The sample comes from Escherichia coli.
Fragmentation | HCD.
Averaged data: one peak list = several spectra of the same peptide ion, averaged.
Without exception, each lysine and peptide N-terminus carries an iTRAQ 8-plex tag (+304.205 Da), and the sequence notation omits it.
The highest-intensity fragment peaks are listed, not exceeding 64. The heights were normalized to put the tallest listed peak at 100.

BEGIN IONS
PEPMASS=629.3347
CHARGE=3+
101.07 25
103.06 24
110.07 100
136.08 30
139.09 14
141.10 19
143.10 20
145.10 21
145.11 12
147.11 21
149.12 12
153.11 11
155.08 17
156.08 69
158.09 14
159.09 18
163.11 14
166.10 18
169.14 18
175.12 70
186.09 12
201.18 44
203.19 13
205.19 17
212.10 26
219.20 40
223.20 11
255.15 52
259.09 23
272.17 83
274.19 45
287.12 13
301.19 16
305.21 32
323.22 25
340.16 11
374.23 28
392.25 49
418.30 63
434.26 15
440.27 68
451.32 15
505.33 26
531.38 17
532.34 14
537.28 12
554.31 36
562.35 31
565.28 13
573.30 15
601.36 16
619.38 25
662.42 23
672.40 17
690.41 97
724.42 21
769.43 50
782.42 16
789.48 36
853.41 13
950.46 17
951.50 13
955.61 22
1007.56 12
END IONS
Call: LNSAVFPGGQGGPLMH
ID confidence: 99%
Could also be: nothing close
Mods: only the fixed ones | Chemical formula: C77[13C]7H132N23[15N]O23S | From protein: Serine hydroxymethyltransferase (glyA, P0A825) | Residues: 252-267 | Order not shown by the fragments: G8-L14
Assignments: 101.07 immonium Q, 110.07 immonium H, 156.08 y(1), 212.10 int. PGG, 287.12 y(2), 305.21 tag ion, 340.16 int. PGGQ, 418.30 b(1), 532.34 b(2), 601.36 b(3)-H2O, 619.38 b(3), 662.42 a(4), 672.40 b(4)-H2O, 690.41 b(4), 789.48 b(5), 853.41 y(9), 950.46 y(10)